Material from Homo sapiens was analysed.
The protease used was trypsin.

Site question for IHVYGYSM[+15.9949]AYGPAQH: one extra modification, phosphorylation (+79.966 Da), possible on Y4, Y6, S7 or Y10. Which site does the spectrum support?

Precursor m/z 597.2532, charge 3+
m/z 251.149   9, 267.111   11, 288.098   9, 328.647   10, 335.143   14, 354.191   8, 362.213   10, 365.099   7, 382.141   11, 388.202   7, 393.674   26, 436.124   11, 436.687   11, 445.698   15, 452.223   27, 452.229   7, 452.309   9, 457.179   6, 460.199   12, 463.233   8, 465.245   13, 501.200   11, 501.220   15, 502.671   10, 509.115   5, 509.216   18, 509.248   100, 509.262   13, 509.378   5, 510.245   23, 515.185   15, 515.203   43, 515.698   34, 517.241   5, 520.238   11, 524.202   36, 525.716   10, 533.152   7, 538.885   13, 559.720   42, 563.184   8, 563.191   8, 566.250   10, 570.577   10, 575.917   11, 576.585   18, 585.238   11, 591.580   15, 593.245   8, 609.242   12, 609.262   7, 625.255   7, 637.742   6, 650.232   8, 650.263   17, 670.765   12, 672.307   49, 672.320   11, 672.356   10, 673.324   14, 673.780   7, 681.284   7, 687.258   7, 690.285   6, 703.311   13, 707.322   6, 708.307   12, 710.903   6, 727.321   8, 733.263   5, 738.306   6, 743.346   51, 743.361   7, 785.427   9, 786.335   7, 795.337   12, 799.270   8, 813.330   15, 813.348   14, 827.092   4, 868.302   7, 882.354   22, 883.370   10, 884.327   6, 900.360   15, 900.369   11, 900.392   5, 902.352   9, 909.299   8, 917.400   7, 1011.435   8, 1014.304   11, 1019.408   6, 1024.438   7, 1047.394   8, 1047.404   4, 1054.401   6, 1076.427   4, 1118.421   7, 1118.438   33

The peptide is IHVY[+79.9663]GYSM[+15.9949]AYGPAQH; the site is Y4. What is seen for b4 at 593.245 and b5 at 650.263 fits Y4 and does not fit Y6. Agreement with b4 at 593.245, b5 at 650.263 and b6 at 813.330 is found for Y4 but not for S7. Fits Y4, not Y10: b9++ at 559.720, y6 at 672.307 and y7 at 743.346.

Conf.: secure
Fragment assignments: y5 (509.248), y7 (743.346), y6 (672.307), b8-H2O++ (515.203), b9++ (559.720), b8++ (524.202), b9 (1118.438), y4 (452.223), b7-H2O (882.354), b5 (650.263), y8++ (445.698), parent-NH3+++ (591.580), b6 (813.330), M[+15.9949]AY internal (382.141), parent-CH4SO+++ (575.917), y2-NH3 (267.111), b7 (900.369), b2 (251.149), b4 (593.245), VY[+79.9663]GY internal (563.191), a8 (1019.408), b8 (1047.404)